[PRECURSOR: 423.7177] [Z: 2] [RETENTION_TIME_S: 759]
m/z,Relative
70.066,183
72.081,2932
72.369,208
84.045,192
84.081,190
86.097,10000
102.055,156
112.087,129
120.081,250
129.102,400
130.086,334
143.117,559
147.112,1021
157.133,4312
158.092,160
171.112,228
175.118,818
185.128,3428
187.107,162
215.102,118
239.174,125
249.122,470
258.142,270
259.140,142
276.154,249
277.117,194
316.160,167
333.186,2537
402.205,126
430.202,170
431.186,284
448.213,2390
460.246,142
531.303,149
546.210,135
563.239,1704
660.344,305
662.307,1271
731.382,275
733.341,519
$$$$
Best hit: LAVDN[+0.9840]GTR
Confidence in the match: very high
PTMs: deamidation on N5; Molecular formula: C34H59N11O14; Calculated monoisotopic mass: 845.4243 Da; Precursor error: -4.1 ppm; Intensity explained: 86%; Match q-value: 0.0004; Protein's organism: Nitrospira moscoviensis; Residues whose order the peaks leave open: G6-T7
Peak annotations:
m/z 175.118: y1
m/z 333.186: y3
m/z 448.213: y4
m/z 563.239: y5
m/z 662.307: y6
m/z 733.341: y7
m/z 185.128: b2
m/z 158.092: y1-NH3
m/z 259.140: y2-NH3
m/z 316.160: y3-NH3
m/z 430.202: y4-H2O
m/z 431.186: y4-NH3
m/z 546.210: y5-NH3
m/z 157.133: a2
m/z 143.117: int(AV-CO)
m/z 171.112: int(AV)
m/z 187.107: int(VD-CO)
m/z 215.102: int(VD)
m/z 72.081: imm. V
m/z 86.097: imm. L/I
m/z 112.087: imm. R-NH3

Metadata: Source organism: Nitrospira moscoviensis. Sample details: run type: fraction series; strain: M-1; genome: NZ_CP011801.1; material: cells; medium: NOB mineral salts medium with nitrite; setting: membrane bioreactor, steady state; extract: soluble protein fraction, high pH reversed-phase fractionated; fraction: high pH fraction 1. enzyme=trypsin. The instrument in this experiment was Q Exactive.